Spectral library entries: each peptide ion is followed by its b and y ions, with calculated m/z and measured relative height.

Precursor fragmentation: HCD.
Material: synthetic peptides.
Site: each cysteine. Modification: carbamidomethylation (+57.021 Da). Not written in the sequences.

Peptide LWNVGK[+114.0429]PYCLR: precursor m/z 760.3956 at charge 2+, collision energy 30
mz:175.119, i:60, assignment:y1 | mz:288.203, i:30, assignment:y2 | mz:300.171, i:360, assignment:b2 | mz:414.214, i:320, assignment:b3 | mz:448.234, i:30, assignment:y3
mz:513.282, i:110, assignment:b4 | mz:553.792, i:30, assignment:y8²⁺ | mz:610.814, i:60, assignment:y9²⁺ | mz:611.297, i:30, assignment:y4 | mz:703.854, i:110, assignment:y10²⁺
mz:708.350, i:949, assignment:y5 | mz:812.441, i:60, assignment:b6 | mz:950.488, i:150, assignment:y6 | mz:1007.509, i:999, assignment:y7 | mz:1106.578, i:260, assignment:y8
mz:1220.620, i:430, assignment:y9

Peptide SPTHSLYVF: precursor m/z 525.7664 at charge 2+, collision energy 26
mz:166.086, i:999, assignment:y1 | mz:265.155, i:270, assignment:y2 | mz:312.161, i:10, assignment:b6²⁺ | mz:393.693, i:190, assignment:b7²⁺ | mz:423.199, i:30, assignment:b4
mz:428.218, i:10, assignment:y3 | mz:443.227, i:140, assignment:b8²⁺ | mz:510.231, i:30, assignment:b5 | mz:623.315, i:140, assignment:b6 | mz:786.378, i:759, assignment:b7
mz:885.446, i:529, assignment:b8

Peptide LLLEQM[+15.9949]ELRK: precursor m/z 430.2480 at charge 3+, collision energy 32
mz:147.113, i:260, assignment:y1 | mz:227.175, i:709, assignment:b2 | mz:303.214, i:230, assignment:y2 | mz:340.259, i:20, assignment:b3 | mz:346.692, i:60, assignment:y5²⁺
mz:410.721, i:330, assignment:y6²⁺ | mz:416.298, i:340, assignment:y3 | mz:475.242, i:460, assignment:y7²⁺ | mz:531.784, i:999, assignment:y8²⁺ | mz:545.341, i:330, assignment:y4
mz:588.326, i:320, assignment:y9²⁺ | mz:692.376, i:370, assignment:y5 | mz:820.435, i:440, assignment:y6 | mz:949.477, i:320, assignment:y7 | mz:1062.561, i:30, assignment:y8

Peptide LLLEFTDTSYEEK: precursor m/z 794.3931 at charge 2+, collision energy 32
mz:147.113, i:100, assignment:y1 | mz:227.175, i:999, assignment:b2 | mz:276.155, i:90, assignment:y2 | mz:340.259, i:170, assignment:b3 | mz:405.198, i:100, assignment:y3
mz:469.302, i:90, assignment:b4 | mz:560.246, i:10, assignment:y9²⁺ | mz:568.261, i:190, assignment:y4 | mz:655.293, i:190, assignment:y5 | mz:756.341, i:300, assignment:y6
mz:871.368, i:310, assignment:y7 | mz:972.416, i:559, assignment:y8 | mz:1119.484, i:679, assignment:y9 | mz:1248.527, i:470, assignment:y10 | mz:1361.611, i:390, assignment:y11
mz:1474.695, i:20, assignment:y12

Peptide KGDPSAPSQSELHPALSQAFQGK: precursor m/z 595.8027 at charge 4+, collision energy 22
mz:204.134, i:30, assignment:y2 | mz:275.653, i:20, assignment:y5²⁺ | mz:301.151, i:40, assignment:b3 | mz:327.166, i:60, assignment:b7²⁺ | mz:332.193, i:20, assignment:y3
mz:339.682, i:30, assignment:y6²⁺ | mz:370.682, i:60, assignment:b8²⁺ | mz:383.198, i:40, assignment:y7²⁺ | mz:434.712, i:30, assignment:b9²⁺ | mz:478.228, i:40, assignment:b10²⁺
mz:479.261, i:120, assignment:y4 | mz:485.235, i:80, assignment:b5 | mz:523.785, i:60, assignment:y10²⁺ | mz:539.274, i:40, assignment:b16³⁺ | mz:542.749, i:20, assignment:b11²⁺
mz:547.618, i:50, assignment:y15³⁺ | mz:550.298, i:200, assignment:y5 | mz:556.273, i:879, assignment:b6 | mz:568.285, i:110, assignment:b17³⁺ | mz:599.291, i:20, assignment:b12²⁺
mz:608.979, i:999, assignment:y17³⁺ | mz:632.659, i:40, assignment:y18³⁺ | mz:634.650, i:30, assignment:b19³⁺ | mz:648.857, i:70, assignment:y12²⁺ | mz:667.820, i:20, assignment:b13²⁺
mz:678.357, i:50, assignment:y6 | mz:713.378, i:100, assignment:y13²⁺ | mz:740.357, i:70, assignment:b8 | mz:751.865, i:40, assignment:b15²⁺ | mz:756.894, i:460, assignment:y14²⁺
mz:765.389, i:40, assignment:y7 | mz:808.407, i:130, assignment:b16²⁺ | mz:820.923, i:150, assignment:y15²⁺ | mz:851.923, i:60, assignment:b17²⁺ | mz:864.439, i:140, assignment:y16²⁺
mz:868.416, i:30, assignment:b9 | mz:912.966, i:140, assignment:y17²⁺ | mz:915.953, i:50, assignment:b18²⁺ | mz:951.471, i:10, assignment:b19²⁺ | mz:1046.563, i:30, assignment:y10

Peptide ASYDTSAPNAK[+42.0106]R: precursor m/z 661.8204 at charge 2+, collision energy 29
mz:159.076, i:70, assignment:b2 | mz:175.119, i:50, assignment:y1 | mz:322.140, i:20, assignment:b3 | mz:345.224, i:30, assignment:y2 | mz:416.262, i:30, assignment:y3
mz:437.167, i:80, assignment:b4 | mz:443.741, i:10, assignment:y8²⁺ | mz:530.305, i:30, assignment:y4 | mz:538.214, i:70, assignment:b5 | mz:582.786, i:10, assignment:y10²⁺
mz:625.246, i:20, assignment:b6 | mz:627.357, i:999, assignment:y5 | mz:696.284, i:20, assignment:b7 | mz:698.394, i:310, assignment:y6 | mz:785.426, i:420, assignment:y7
mz:886.474, i:280, assignment:y8 | mz:1001.501, i:250, assignment:y9 | mz:1164.564, i:40, assignment:y10

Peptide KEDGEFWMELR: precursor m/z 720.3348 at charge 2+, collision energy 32
mz:175.119, i:436, assignment:y1 | mz:258.145, i:333, assignment:b2 | mz:288.203, i:692, assignment:y2 | mz:373.172, i:333, assignment:b3 | mz:417.246, i:102, assignment:y3
mz:548.286, i:282, assignment:y4 | mz:559.236, i:128, assignment:b5 | mz:734.365, i:487, assignment:y5 | mz:881.434, i:640, assignment:y6 | mz:892.384, i:77, assignment:b7
mz:1010.476, i:128, assignment:y7 | mz:1023.424, i:51, assignment:b8 | mz:1067.498, i:589, assignment:y8 | mz:1152.467, i:102, assignment:b9 | mz:1182.525, i:999, assignment:y9
mz:1265.551, i:102, assignment:b10 | mz:1311.567, i:974, assignment:y10

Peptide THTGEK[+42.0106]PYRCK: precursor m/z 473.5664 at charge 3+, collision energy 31
mz:147.113, i:40, assignment:y1 | mz:239.114, i:819, assignment:b2 | mz:307.143, i:60, assignment:y2 | mz:340.162, i:100, assignment:b3 | mz:348.669, i:20, assignment:b6²⁺
mz:362.184, i:220, assignment:y5²⁺ | mz:397.183, i:20, assignment:b4 | mz:447.237, i:240, assignment:y6²⁺ | mz:463.245, i:110, assignment:y3 | mz:511.758, i:50, assignment:y7²⁺
mz:526.226, i:100, assignment:b5 | mz:540.269, i:250, assignment:y8²⁺ | mz:556.778, i:10, assignment:b9²⁺ | mz:590.793, i:699, assignment:y9²⁺ | mz:626.308, i:140, assignment:y4
mz:636.793, i:30, assignment:b10²⁺ | mz:659.322, i:30, assignment:y10²⁺ | mz:696.331, i:40, assignment:b6 | mz:723.361, i:999, assignment:y5 | mz:893.466, i:70, assignment:y6
mz:1022.509, i:10, assignment:y7 | mz:1079.530, i:20, assignment:y8

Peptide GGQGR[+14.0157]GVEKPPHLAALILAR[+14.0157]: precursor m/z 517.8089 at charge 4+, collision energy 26
mz:115.050, i:60, assignment:b2 | mz:187.132, i:20, assignment:y3²⁺ | mz:189.135, i:70, assignment:y1 | mz:243.109, i:20, assignment:b3 | mz:243.674, i:80, assignment:y4²⁺
mz:260.172, i:140, assignment:y2 | mz:300.216, i:30, assignment:y5²⁺ | mz:313.672, i:30, assignment:b7²⁺ | mz:373.256, i:619, assignment:y3 | mz:405.551, i:350, assignment:b12³⁺
mz:443.246, i:470, assignment:b13³⁺ | mz:466.925, i:809, assignment:b14³⁺ | mz:486.340, i:549, assignment:y4 | mz:490.604, i:889, assignment:b15³⁺ | mz:496.324, i:30, assignment:y9²⁺
mz:528.299, i:320, assignment:b16³⁺ | mz:565.993, i:90, assignment:b17³⁺ | mz:593.377, i:370, assignment:y11²⁺ | mz:599.424, i:340, assignment:y5 | mz:607.823, i:999, assignment:b12²⁺
mz:609.376, i:340, assignment:y17³⁺ | mz:626.337, i:70, assignment:b7 | mz:652.062, i:190, assignment:y18³⁺ | mz:657.424, i:40, assignment:y12²⁺ | mz:664.365, i:110, assignment:b13²⁺
mz:670.461, i:539, assignment:y6 | mz:699.884, i:60, assignment:b14²⁺ | mz:721.946, i:70, assignment:y13²⁺ | mz:735.402, i:340, assignment:b15²⁺ | mz:741.498, i:519, assignment:y7
mz:755.379, i:120, assignment:b8 | mz:791.944, i:519, assignment:b16²⁺ | mz:848.486, i:140, assignment:b17²⁺ | mz:854.582, i:30, assignment:y8

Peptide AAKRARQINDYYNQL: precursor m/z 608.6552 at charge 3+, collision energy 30
mz:132.102, i:110, assignment:y1 | mz:260.160, i:40, assignment:y2 | mz:374.203, i:20, assignment:y3 | mz:448.283, i:20, assignment:b8²⁺ | mz:505.304, i:30, assignment:b9²⁺
mz:537.267, i:50, assignment:y4 | mz:562.818, i:719, assignment:b10²⁺ | mz:644.349, i:999, assignment:b11²⁺ | mz:725.881, i:789, assignment:b12²⁺ | mz:782.903, i:889, assignment:b13²⁺
mz:846.932, i:320, assignment:b14²⁺

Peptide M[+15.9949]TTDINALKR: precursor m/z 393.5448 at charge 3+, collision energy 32
mz:175.119, i:509, assignment:y1 | mz:208.653, i:30, assignment:y3²⁺ | mz:244.171, i:90, assignment:y4²⁺ | mz:249.090, i:90, assignment:b2 | mz:301.193, i:240, assignment:y5²⁺
mz:303.214, i:340, assignment:y2 | mz:357.735, i:370, assignment:y6²⁺ | mz:415.248, i:430, assignment:y7²⁺ | mz:416.298, i:380, assignment:y3 | mz:465.165, i:60, assignment:b4
mz:465.772, i:340, assignment:y8²⁺ | mz:487.335, i:559, assignment:y4 | mz:516.296, i:20, assignment:y9²⁺ | mz:601.378, i:999, assignment:y5 | mz:714.462, i:270, assignment:y6
mz:829.489, i:240, assignment:y7 | mz:930.537, i:20, assignment:y8

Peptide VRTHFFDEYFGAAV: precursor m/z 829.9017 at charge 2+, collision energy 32
mz:118.086, i:90, assignment:y1 | mz:189.123, i:190, assignment:y2 | mz:256.177, i:30, assignment:b2 | mz:452.227, i:370, assignment:b7²⁺ | mz:464.250, i:30, assignment:y5
mz:494.283, i:150, assignment:b4 | mz:516.749, i:999, assignment:b8²⁺ | mz:598.280, i:589, assignment:b9²⁺ | mz:641.352, i:150, assignment:b5 | mz:671.814, i:170, assignment:b10²⁺
mz:700.325, i:689, assignment:b11²⁺ | mz:735.844, i:300, assignment:b12²⁺ | mz:771.362, i:60, assignment:b13²⁺ | mz:788.420, i:130, assignment:b6 | mz:903.447, i:290, assignment:b7
mz:1032.490, i:440, assignment:b8 | mz:1195.553, i:250, assignment:b9 | mz:1342.621, i:70, assignment:b10 | mz:1399.643, i:100, assignment:b11 | mz:1470.680, i:80, assignment:b12